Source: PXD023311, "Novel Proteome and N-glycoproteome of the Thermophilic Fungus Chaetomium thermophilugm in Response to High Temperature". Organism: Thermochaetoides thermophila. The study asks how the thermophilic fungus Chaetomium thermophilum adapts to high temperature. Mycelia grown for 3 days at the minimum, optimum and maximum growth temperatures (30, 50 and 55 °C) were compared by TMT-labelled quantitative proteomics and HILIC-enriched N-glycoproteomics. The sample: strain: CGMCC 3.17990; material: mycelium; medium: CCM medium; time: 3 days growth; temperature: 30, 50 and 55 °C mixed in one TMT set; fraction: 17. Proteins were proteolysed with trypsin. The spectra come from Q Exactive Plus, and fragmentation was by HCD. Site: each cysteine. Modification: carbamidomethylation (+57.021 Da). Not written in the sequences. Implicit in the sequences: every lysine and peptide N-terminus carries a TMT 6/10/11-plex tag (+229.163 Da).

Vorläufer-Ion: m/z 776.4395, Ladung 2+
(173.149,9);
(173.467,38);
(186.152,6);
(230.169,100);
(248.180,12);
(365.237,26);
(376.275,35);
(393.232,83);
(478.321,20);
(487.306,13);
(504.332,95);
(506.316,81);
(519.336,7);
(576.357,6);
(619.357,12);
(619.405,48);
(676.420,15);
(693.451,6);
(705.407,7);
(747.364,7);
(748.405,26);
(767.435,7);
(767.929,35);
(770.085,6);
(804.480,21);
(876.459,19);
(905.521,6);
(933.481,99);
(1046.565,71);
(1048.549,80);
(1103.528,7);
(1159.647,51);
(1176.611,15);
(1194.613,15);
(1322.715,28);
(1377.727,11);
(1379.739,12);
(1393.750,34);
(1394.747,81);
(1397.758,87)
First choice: YLLGQEDQK
Estimated probability: 0.99
Not ruled out: none close
Mods: only the fixed ones; Intensity explained: 71%; Bonds covered: 8 of 8; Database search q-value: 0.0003; Protein: D-arabinono-1,4-lactone oxidase (CTHT_0014270, G0S1N8); Species: Chaetomium thermophilum; Observed mass: 1550.864 Da
Explained peaks: intact tag = 230.169 | y(6)+ = 933.481 | y(2)+ = 504.332 | b(1)+ = 393.232 | b(2)+ = 506.316 | b(7)+ = 1048.549 | y(7)+ = 1046.565 | y(8)+ = 1159.647 | b(3)+ = 619.405 | y(1)+ = 376.275 | precursor-NH3++ = 767.929 | a(1)+ = 365.237 | y(4)+ = 748.405 | b(5)+ = 804.480 | a(2)+ = 478.321 | y(5)+ = 876.459 | b(8)+ = 1176.611 | b(4)+ = 676.420 | y(2)-NH3+ = 487.306 | y(3)+ = 619.357 | precursor-H2O++ = 767.435